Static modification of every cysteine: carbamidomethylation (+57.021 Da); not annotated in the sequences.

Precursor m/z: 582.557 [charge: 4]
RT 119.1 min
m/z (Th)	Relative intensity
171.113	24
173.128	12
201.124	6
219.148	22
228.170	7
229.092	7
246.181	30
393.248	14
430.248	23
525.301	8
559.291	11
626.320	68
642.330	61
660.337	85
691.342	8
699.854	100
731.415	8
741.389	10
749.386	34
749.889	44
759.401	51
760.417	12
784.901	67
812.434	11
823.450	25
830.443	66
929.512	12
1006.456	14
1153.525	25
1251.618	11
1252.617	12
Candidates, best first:
1) KMGIETVAVFSDADRNSLFVK (99%)
Calculated monoisotopic mass: 2326.1991 Da | Intensity explained: 85% | Cleavages seen: 9 of 20 | Protein: Methylcrotonoyl-CoA carboxylase subunit alpha, mitochondrial (mccc-1, O45430) | Residues: 40-60 | Precursor neutral mass: 2326.199 Da
Fragment assignments: y12++ at 699.854, b6 at 660.337, y11++ at 626.320, y14++ at 784.901, b8 at 830.443, b6-H2O at 642.330, b7 at 759.401, y13++ iso1 at 749.889, y13++ at 749.386, y2 at 246.181, int. GI at 171.113, b4 at 430.248, y3 at 393.248, int. TV-CO at 173.128, b9 at 929.512, b8-H2O at 812.434, b5 at 559.291, b7-H2O at 741.389, y12-NH3++ at 691.342, a7 at 731.415, y2-H2O at 228.170, int. TV at 201.124

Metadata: The sample is from Caenorhabditis elegans. Sample conditions: material: whole animals, neuronal proteins labelled by TurboID; genotype: pkc-1(nj3) loss of function; pan-neuronal TurboID; time: young adult; extract: streptavidin-enriched proteins, total peptides. Enzymatic digestion was performed using trypsin. Run on Q Exactive HF, fragmented with HCD.